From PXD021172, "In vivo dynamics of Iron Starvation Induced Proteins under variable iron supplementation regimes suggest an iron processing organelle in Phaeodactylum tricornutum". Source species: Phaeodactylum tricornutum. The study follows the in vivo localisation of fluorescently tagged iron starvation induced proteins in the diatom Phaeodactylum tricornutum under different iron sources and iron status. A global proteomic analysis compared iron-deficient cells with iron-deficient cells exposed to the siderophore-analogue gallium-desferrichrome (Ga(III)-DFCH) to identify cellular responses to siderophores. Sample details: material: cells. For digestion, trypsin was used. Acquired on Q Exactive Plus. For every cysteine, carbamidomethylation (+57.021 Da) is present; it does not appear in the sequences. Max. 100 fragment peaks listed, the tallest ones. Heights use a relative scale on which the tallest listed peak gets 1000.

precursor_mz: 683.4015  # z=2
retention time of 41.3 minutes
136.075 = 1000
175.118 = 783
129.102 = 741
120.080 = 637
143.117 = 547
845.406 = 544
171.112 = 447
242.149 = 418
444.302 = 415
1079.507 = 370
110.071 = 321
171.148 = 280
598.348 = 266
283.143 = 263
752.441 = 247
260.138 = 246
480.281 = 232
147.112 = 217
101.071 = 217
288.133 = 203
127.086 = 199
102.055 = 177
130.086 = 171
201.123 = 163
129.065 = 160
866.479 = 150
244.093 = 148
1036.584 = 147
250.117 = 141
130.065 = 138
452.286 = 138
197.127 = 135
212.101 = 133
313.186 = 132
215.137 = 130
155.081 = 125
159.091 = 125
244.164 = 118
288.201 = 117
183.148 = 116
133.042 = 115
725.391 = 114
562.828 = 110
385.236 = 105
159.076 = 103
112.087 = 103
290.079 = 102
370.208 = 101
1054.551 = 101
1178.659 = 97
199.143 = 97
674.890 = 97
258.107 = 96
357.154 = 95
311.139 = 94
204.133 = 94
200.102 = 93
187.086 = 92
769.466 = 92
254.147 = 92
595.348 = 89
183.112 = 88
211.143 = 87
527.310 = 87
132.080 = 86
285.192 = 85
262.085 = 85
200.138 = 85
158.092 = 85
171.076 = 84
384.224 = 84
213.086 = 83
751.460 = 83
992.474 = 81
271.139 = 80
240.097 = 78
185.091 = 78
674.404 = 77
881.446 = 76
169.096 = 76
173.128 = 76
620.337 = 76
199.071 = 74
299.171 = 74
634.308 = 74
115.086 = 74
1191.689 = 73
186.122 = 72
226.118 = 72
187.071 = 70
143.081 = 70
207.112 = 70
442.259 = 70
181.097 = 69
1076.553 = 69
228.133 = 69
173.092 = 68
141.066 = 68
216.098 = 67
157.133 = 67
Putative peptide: AVAAGLNPLDLRR, probability 0.99
Modifications: none
Calculated mass: 1364.7888 Da
Mass error: -0.3 ppm
Backbone bonds with an ion: 8 of 12
Species: Phaeodactylum tricornutum
Neutral mass: 1364.788 Da
Order taken from the database: A1-V2, P8-D10, L11-R12
Identified fragments:
175.118: y1 +R
444.302: y3 +LR
769.466: y6 +PLD
385.236: y6++
442.259: y7++ +N
527.310: y9++ +GL
562.828: y10++ +A
598.348: y11++ +A
171.112: b2 +AV
242.149: b3 +A
313.186: b4 +A
370.208: b5 +G
1191.689: b12
158.092: y1-NH3
751.460: y6-H2O
752.441: y6-NH3
866.479: y7-NH3
1036.584: y9-NH3
1178.659: y11-NH3
143.117: a2
285.192: a4
674.890: precursor-NH3++
200.102: int AAG
299.171: int VAAG
112.087: immonium R-NH3